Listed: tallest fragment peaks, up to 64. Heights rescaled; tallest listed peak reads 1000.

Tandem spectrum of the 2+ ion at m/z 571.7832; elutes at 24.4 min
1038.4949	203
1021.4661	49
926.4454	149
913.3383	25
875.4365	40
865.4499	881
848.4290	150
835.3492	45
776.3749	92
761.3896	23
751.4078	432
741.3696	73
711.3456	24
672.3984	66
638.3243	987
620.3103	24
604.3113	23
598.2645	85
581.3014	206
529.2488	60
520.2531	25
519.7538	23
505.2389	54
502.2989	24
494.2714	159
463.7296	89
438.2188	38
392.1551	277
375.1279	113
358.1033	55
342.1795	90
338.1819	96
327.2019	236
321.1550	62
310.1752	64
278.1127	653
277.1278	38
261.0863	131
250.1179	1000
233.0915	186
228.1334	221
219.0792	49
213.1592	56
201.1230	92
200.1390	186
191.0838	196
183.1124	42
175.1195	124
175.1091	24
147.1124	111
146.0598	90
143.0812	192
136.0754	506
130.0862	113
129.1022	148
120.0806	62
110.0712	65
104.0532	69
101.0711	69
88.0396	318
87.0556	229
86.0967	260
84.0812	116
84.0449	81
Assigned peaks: y1 +R = 175.1195, y2 +Y = 338.1819, y4 +GV = 494.2714, y5 +S = 581.3014, y6 +G = 638.3243, y7 +L = 751.4078, y8 +N = 865.4499, b2 +NY = 278.1127, b3 +N = 392.1551, b4 +L = 505.2389, y2-NH3 = 321.1550, y6-H2O = 620.3103, y8-NH3 = 848.4290, b2-NH3 = 261.0863, b3-NH3 = 375.1279, a1 = 87.0556, a2 = 250.1179, NL-CO internal = 200.1390, NL internal = 228.1334, L/I immonium = 86.0967, Y immonium = 136.0754
Best candidate: NYNLGSGVYR [99%]
PTMs: none
Molecular formula: C50H75N15O16
Bonds covered: 7 of 9
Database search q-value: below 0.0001
From protein: Large ribosomal subunit protein eL6 (NEZAVI_LOCUS12975, A0A9P0HM39)
Position in protein: 29-38
Measured neutral mass: 1141.552 Da

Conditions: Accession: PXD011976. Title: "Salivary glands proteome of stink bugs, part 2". The sample material stems from Nezara viridula. Experimental condition: material: salivary glands; sex and stage: mature female; extract: soluble protein extract, trypsin digest. The peptides come from proteins digested with trypsin. Instrument for these spectra: Q Exactive Plus.